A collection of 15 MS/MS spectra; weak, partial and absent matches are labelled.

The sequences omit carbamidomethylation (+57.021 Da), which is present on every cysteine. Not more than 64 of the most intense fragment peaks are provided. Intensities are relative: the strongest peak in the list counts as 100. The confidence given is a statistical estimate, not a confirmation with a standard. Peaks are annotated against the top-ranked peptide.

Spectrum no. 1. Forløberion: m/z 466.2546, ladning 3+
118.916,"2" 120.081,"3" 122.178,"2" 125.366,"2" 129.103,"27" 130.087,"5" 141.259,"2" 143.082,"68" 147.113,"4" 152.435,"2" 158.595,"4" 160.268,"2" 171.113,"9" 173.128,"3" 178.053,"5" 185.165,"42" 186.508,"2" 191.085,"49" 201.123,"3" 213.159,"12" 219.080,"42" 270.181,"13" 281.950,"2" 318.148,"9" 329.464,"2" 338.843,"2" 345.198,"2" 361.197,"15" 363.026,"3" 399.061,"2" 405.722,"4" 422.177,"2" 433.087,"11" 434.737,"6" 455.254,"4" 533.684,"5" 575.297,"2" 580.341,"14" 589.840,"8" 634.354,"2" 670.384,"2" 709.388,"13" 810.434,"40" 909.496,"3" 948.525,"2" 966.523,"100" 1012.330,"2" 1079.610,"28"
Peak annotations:
* 120.081 = F immonium
* 129.103 = y1-H2O
* 130.087 = y1-NH3
* 147.113 = y1
* 171.113 = internal IG
* 173.128 = internal VT-CO
* 185.165 = internal VI-CO
* 191.085 = a2
* 201.123 = internal VT
* 213.159 = internal VI
* 219.080 = b2
* 270.181 = internal VIG
* 318.148 = b3
* 405.722 = y7++
* 455.254 = y8++
* 580.341 = y5
* 589.840 = y11++
* 709.388 = y6
* 810.434 = y7
* 909.496 = y8
* 966.523 = y9
* 1079.610 = y10
Rank 1: SMVIGVTEGFTKK
Confidence: secure
From protein: Large ribosomal subunit protein uL6 (rplF, P0AG57)
Cleavage: one end was not made by the enzyme

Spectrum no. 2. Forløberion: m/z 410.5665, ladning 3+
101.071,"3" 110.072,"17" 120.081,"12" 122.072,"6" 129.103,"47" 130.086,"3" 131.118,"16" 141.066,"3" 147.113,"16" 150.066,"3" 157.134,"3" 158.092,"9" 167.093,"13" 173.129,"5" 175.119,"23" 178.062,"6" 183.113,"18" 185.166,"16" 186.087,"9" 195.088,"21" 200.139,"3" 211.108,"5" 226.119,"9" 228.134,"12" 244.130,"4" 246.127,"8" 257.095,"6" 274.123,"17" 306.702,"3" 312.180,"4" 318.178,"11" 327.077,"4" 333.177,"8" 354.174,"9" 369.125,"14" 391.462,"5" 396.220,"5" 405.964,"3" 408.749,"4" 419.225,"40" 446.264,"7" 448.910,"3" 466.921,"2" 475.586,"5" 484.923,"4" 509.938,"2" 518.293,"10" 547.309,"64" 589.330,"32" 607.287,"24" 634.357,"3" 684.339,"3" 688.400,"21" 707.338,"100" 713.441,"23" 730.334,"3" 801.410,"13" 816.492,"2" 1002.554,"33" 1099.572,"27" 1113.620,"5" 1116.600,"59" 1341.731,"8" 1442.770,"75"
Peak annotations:
* 129.103 = y1-H2O
* 130.086 = y1-NH3
* 147.113 = y1
* 200.139 = a2
* 211.108 = b2-NH3
* 228.134 = b2
* 244.130 = y2-NH3
* 312.180 = b6-H2O++
* 318.178 = y3
* 408.749 = y8++
* 419.225 = y4
* 518.293 = y5
* 589.330 = y6
* 688.400 = y7
* 816.492 = y8
* 1002.554 = y10
* 1099.572 = y11-NH3
* 1116.600 = y11
Rank 1: LNADKVAVTGNK
Confidence: secure
From protein: Large ribosomal subunit protein uL13 (rplM, P0AA12)
Cleavage: one end was not made by the enzyme

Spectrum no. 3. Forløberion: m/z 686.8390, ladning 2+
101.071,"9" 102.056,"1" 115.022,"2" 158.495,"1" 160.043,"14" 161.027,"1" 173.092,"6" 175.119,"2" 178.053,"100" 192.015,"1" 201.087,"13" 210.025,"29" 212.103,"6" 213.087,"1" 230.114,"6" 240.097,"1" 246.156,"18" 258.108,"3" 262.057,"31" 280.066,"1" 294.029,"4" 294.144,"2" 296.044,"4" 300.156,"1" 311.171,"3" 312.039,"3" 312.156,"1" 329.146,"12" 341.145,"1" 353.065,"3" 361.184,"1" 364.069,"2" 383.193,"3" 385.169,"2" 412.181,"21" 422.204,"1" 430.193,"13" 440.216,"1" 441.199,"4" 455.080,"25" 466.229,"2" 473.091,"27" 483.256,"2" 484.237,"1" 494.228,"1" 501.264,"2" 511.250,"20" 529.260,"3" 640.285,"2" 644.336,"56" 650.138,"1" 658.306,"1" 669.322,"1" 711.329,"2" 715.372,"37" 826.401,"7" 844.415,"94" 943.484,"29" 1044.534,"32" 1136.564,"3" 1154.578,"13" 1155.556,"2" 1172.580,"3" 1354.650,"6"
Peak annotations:
* 101.071 = Q immonium
* 102.056 = E immonium
* 173.092 = a2
* 175.119 = y1
* 201.087 = b2
* 212.103 = internal QT-H2O
* 230.114 = internal QT
* 240.097 = internal EQ-H2O
* 246.156 = y2
* 258.108 = internal EQ
* 300.156 = internal VEA
* 329.146 = b3
* 361.184 = y3
* 385.169 = internal EAPS
* 412.181 = b4-H2O
* 430.193 = b4
* 501.264 = a5
* 511.250 = b5-H2O
* 529.260 = b5
* 644.336 = y6
* 658.306 = b6
* 711.329 = b7-H2O
* 715.372 = y7
* 826.401 = b8
* 844.415 = y8
* 943.484 = y9
* 1044.534 = y10
* 1154.578 = y11-H2O
* 1155.556 = y11-NH3
* 1172.580 = y11
Rank 1: AEQTVEAPSVDAR
Confidence: secure
From protein: D-alanyl-D-alanine carboxypeptidase DacC (dacC, P08506)
Cleavage: one end was not made by the enzyme

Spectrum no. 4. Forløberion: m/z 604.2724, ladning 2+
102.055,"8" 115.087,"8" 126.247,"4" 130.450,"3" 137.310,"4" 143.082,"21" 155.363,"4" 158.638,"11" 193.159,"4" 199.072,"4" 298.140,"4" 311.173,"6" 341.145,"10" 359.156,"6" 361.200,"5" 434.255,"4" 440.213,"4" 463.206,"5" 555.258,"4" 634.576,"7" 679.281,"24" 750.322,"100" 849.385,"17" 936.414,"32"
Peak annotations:
* 102.055 = E immonium
* 115.087 = a2
* 143.082 = b2
* 341.145 = b4-H2O
* 359.156 = b4
* 440.213 = b5-H2O
* 463.206 = y3
* 679.281 = y5
* 750.322 = y6
* 849.385 = y7
* 936.414 = y8
Rank 1: AAESVATDCQR
Confidence: secure
From protein: D-tagatose-1,6-bisphosphate aldolase subunit GatZ (gatZ, Q8X7H4)
Cleavage: one end was not made by the enzyme

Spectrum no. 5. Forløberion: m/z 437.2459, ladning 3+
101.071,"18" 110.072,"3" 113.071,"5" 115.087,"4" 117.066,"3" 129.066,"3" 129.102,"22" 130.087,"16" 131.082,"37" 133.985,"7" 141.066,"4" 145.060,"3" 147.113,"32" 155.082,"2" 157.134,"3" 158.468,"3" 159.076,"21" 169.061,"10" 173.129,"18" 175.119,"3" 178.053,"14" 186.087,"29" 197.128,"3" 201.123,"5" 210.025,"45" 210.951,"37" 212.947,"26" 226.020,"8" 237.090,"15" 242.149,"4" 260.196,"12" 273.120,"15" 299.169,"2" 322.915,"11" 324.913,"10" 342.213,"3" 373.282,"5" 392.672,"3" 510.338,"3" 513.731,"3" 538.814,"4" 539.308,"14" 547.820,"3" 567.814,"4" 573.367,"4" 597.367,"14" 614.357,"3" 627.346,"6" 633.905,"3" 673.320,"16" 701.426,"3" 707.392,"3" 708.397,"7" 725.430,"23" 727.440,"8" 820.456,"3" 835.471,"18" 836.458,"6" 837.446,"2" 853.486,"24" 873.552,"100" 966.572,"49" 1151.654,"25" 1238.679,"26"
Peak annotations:
* 101.071 = Q immonium
* 110.072 = H immonium
* 117.066 = internal SG-CO
* 129.102 = y1-H2O
* 130.087 = y1-NH3
* 131.082 = a2
* 141.066 = b2-H2O
* 145.060 = internal SG
* 147.113 = y1
* 159.076 = b2
* 186.087 = internal GQ
* 242.149 = internal QL
* 260.196 = y2
* 273.120 = internal SGQ
* 299.169 = internal GQL
* 373.282 = y3
* 510.338 = y4
* 538.814 = y9-H2O++
* 539.308 = y9-NH3++
* 547.820 = y9++
* 567.814 = y10-NH3++
* 597.367 = y5
* 708.397 = y6-NH3
* 725.430 = y6
* 835.471 = y7-H2O
* 836.458 = y7-NH3
* 853.486 = y7
* 966.572 = y8
* 1151.654 = y10
* 1238.679 = y11
Rank 1: ASGQLQQSHLLK
Confidence: secure
From protein: Large ribosomal subunit protein uL29 (rpmC, P0A7M8)
Cleavage: one end was not made by the enzyme

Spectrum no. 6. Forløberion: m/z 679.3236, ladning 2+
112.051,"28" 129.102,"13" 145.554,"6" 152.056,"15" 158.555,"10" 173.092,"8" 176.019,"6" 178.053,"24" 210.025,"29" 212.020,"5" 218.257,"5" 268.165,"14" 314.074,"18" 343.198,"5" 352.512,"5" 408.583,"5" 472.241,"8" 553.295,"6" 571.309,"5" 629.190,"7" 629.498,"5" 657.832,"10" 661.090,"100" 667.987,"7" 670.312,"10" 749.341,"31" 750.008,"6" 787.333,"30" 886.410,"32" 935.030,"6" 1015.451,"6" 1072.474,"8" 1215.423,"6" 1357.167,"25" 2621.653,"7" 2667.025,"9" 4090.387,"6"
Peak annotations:
* 173.092 = b2
* 268.165 = b3-H2O
* 343.198 = b4
* 472.241 = b5
* 553.295 = b6-H2O
* 571.309 = b6
* 787.333 = y7
* 886.410 = y8
* 1015.451 = y9
* 1072.474 = y10
Rank 1: ATLGEVGNAEHM[Oxidation]L
Confidence: probable
From protein: Large ribosomal subunit protein uL2 (rplB, P60424)
Cleavage: one end was not made by the enzyme

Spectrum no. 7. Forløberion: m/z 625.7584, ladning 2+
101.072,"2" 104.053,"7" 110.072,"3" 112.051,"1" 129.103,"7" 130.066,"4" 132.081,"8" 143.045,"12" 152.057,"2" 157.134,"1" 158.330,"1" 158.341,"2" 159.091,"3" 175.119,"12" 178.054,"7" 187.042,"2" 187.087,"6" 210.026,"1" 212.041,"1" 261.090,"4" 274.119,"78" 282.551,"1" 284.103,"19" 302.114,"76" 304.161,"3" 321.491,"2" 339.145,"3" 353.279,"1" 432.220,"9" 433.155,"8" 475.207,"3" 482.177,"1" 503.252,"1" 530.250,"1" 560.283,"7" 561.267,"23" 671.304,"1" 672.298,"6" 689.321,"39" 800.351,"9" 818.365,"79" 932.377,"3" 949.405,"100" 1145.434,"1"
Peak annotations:
* 101.072 = Q immonium
* 104.053 = M immonium
* 159.091 = W immonium
* 175.119 = y1
* 261.090 = internal ME
* 274.119 = a2
* 284.103 = b2-H2O
* 302.114 = b2
* 304.161 = y2
* 432.220 = y3
* 433.155 = b3
* 475.207 = y7++
* 561.267 = y4
* 671.304 = y5-H2O
* 672.298 = y5-NH3
* 689.321 = y5
* 800.351 = y6-H2O
* 818.365 = y6
* 932.377 = y7-NH3
* 949.405 = y7
Rank 1: DWMEQEQER
Confidence: secure
From protein: Elongation factor G (fusA, P0A6N0)
Cleavage: one end was not made by the enzyme

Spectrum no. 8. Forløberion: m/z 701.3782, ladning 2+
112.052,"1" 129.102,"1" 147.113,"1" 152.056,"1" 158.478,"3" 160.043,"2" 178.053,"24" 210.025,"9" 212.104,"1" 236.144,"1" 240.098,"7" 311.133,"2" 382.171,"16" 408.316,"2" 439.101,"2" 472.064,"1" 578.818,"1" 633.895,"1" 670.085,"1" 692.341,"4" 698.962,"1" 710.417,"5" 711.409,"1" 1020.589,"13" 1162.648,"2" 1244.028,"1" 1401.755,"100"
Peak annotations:
* 129.102 = y1-H2O
* 147.113 = y1
* 212.104 = a2
* 240.098 = b2
* 311.133 = b3
* 382.171 = b4
* 692.341 = b8
* 710.417 = y8
* 1020.589 = y12
* 1162.648 = y14
* 1401.755 = precursor
Rank 1: QE[Dehydrated]AAPAAAPAPAAGVK
Confidence: uncertain

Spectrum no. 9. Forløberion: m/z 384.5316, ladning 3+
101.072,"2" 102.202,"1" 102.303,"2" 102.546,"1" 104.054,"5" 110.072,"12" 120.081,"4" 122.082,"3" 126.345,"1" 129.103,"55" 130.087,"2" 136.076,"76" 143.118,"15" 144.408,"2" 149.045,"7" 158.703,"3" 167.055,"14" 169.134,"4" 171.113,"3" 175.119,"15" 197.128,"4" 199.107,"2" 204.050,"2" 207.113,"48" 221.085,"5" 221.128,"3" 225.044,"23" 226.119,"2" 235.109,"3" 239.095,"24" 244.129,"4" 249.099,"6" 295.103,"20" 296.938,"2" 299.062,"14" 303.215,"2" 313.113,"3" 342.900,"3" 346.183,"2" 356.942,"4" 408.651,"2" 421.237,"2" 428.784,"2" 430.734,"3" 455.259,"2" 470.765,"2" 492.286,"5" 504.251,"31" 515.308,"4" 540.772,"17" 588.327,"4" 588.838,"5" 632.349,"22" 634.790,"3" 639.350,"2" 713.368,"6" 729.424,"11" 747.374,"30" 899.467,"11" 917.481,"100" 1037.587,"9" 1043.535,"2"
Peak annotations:
* 136.076 = Y immonium
* 143.118 = internal GL-CO
* 171.113 = internal GL
* 175.119 = y1
* 207.113 = a2
* 235.109 = b2
* 244.129 = internal DK
* 346.183 = y3
* 430.734 = y8++
* 504.251 = y5
* 540.772 = y10++
* 632.349 = y6
* 747.374 = y7
* 899.467 = y9-H2O
* 917.481 = y9
Rank 1: AYGLDKGTGNR
Confidence: secure
From protein: Chaperone protein DnaK (dnaK, P0A6Z0)
Cleavage: one end was not made by the enzyme

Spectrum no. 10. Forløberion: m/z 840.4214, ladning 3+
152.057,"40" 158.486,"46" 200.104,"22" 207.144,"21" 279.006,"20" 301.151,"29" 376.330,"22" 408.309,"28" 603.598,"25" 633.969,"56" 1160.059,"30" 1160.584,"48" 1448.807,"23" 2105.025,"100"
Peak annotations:
* 200.104 = b2
* 301.151 = b3
* 1160.059 = y21++
* 2105.025 = y19
Rank 1: AQTISFEDFITYKGEQGAKEAGK selected as M+1
Confidence: uncertain

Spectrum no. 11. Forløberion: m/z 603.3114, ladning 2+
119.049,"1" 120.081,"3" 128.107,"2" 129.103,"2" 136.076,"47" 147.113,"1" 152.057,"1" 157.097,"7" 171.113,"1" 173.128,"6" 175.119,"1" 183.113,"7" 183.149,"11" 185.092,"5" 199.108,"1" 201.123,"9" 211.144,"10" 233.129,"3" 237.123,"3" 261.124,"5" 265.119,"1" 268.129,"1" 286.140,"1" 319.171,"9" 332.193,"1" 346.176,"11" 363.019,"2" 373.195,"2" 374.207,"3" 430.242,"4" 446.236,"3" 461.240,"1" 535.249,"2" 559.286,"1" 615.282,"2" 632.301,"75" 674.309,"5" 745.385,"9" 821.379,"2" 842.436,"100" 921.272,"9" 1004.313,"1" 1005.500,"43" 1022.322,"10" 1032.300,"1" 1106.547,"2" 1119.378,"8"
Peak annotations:
* 136.076 = Y immonium
* 171.113 = internal PT-CO
* 173.128 = a2
* 175.119 = y1
* 183.113 = b2-H2O
* 183.149 = internal PL-CO
* 199.108 = internal PT
* 201.123 = b2
* 211.144 = internal PL
* 233.129 = internal YP-CO
* 237.123 = internal TY-CO
* 261.124 = internal YP
* 265.119 = internal TY
* 268.129 = y5++
* 319.171 = y3
* 346.176 = b3-H2O
* 373.195 = y7++
* 374.207 = internal YPL
* 461.240 = b4
* 535.249 = y5
* 632.301 = y6
* 745.385 = y7
* 842.436 = y8
* 1005.500 = y9
* 1106.547 = y10
Rank 1: VTYPLPTDGSR
Confidence: secure
From protein: Probable L,D-transpeptidase YbiS (ybiS, P0AAY0)
Cleavage: one end was not made by the enzyme

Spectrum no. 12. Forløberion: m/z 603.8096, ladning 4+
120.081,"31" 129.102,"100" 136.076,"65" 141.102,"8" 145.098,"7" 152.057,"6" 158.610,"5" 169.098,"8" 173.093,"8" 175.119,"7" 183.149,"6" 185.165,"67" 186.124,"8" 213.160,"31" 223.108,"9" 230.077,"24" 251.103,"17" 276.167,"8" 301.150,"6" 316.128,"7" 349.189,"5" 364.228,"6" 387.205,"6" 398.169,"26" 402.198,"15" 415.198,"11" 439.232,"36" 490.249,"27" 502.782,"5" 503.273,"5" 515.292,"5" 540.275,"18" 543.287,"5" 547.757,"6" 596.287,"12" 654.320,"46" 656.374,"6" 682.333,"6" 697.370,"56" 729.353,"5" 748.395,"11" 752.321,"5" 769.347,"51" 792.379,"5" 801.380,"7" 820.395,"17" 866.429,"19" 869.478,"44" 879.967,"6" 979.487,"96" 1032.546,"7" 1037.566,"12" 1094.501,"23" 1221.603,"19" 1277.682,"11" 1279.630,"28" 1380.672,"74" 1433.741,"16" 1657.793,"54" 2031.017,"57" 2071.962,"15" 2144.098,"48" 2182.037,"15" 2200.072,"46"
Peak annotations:
* 136.076 = Y immonium
* 175.119 = y1
* 185.165 = a2
* 186.124 = internal GK
* 213.160 = b2
* 230.077 = internal DN
* 276.167 = y2
* 301.150 = internal GKD
* 316.128 = internal PW[Dioxidation]
* 402.198 = internal TGKD
* 415.198 = internal PW[Dioxidation]V
* 439.232 = y3
* 490.249 = y8++
* 540.275 = y4
* 547.757 = y9++
* 654.320 = y5
* 656.374 = b5
* 682.333 = y12-NH3++
* 752.321 = y6-NH3
* 769.347 = y6
* 792.379 = y14-NH3++
* 820.395 = y15-H2O++
* 869.478 = b8
* 879.967 = b16++
* 979.487 = y8
* 1032.546 = b9
* 1094.501 = y9
* 1279.630 = y11
* 1380.672 = y12
* 1433.741 = b13
* 1657.793 = y15
* 2071.962 = y18
* 2182.037 = y19-H2O
* 2200.072 = y19
Rank 1: LVKPW[Dioxidation]VGGYTGKDPLDNTYTR
Confidence: probable
From protein: Periplasmic oligopeptide-binding protein OppA (oppA, P23843)

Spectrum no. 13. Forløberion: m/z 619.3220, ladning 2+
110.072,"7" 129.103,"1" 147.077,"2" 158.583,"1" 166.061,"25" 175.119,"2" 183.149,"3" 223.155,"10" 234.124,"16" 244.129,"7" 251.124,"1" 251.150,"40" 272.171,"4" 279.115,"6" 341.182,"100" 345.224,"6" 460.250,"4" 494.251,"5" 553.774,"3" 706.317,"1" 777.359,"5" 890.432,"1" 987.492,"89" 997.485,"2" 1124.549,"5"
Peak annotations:
* 110.072 = H immonium
* 175.119 = y1
* 223.155 = a2
* 251.150 = b2
* 345.224 = y3
* 460.250 = y4
* 494.251 = y9++
* 553.774 = y10-H2O++
* 706.317 = y6
* 777.359 = y7
* 890.432 = y8
* 987.492 = y9
* 1124.549 = y10
Rank 1: IHPIAMDDGLR
Confidence: secure
From protein: Elongation factor Tu (tufA, P0A6N3)
Cleavage: one end was not made by the enzyme

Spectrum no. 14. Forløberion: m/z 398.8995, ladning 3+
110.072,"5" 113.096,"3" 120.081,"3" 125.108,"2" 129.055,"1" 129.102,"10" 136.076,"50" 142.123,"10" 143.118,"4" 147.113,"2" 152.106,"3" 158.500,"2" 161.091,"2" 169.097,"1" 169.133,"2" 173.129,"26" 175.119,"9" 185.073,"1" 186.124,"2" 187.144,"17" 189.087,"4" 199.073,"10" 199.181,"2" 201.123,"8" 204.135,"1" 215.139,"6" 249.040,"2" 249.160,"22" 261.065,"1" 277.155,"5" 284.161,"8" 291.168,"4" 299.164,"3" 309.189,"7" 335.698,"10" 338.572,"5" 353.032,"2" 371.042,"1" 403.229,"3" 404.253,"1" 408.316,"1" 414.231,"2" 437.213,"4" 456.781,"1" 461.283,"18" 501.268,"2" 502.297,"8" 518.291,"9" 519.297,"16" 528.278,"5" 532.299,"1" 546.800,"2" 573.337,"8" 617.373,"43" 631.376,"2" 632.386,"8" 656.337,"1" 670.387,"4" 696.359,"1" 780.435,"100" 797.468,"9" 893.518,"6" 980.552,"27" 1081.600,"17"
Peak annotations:
* 136.076 = Y immonium
* 161.091 = internal TS-CO
* 173.129 = internal SI-CO
* 175.119 = y1
* 186.124 = internal GK
* 187.144 = a2
* 189.087 = internal TS
* 201.123 = internal SI
* 215.139 = b2
* 249.160 = internal IY-CO
* 277.155 = internal IY
* 284.161 = b3-H2O
* 309.189 = y6++
* 461.283 = y4
* 532.299 = y10-H2O++
* 617.373 = y6
* 780.435 = y7
* 893.518 = y8
* 980.552 = y9
* 1081.600 = y10
Rank 1: LTSIYGVGKTR
Confidence: secure
From protein: Small ribosomal subunit protein uS13 (rpsM, P0A7T1)
Cleavage: one end was not made by the enzyme

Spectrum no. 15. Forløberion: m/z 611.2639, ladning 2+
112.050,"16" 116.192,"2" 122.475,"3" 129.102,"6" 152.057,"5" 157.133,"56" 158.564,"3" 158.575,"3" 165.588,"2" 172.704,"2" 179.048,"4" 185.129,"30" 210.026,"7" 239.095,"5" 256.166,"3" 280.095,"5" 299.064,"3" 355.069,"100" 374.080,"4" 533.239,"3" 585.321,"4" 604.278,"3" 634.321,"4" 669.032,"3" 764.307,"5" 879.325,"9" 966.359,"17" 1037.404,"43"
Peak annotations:
* 129.102 = y1-H2O
* 157.133 = a2
* 185.129 = b2
* 256.166 = b3
* 533.239 = y5
* 604.278 = y6
* 764.307 = y7
* 966.359 = y9
* 1037.404 = y10
Rank 1: AIASDCADGMT[Dehydrated]K
Confidence: uncertain
Runners-up: AIASDCAD[Dehydrated]GMTK, uncertain
The peaks do not settle the modification site.
From protein: Dihydrolipoyl dehydrogenase (lpdA, P0A9P2)

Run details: organism=Escherichia coli. Minicells purified and lysed; anti-GFP pull-down of MS2-GFP-bound mRNA-protein complexes; on-bead trypsin digestion, C18 stage tips; nano-UPLC (Easy-nLC1000) 240-min gradient on Q Exactive Plus, HCD; MaxQuant/Perseus analysis. Protein cleavage by trypsin. Mass spectrometer: Q Exactive Plus. Charge deconvolution was applied to those fragments whose charge was readable.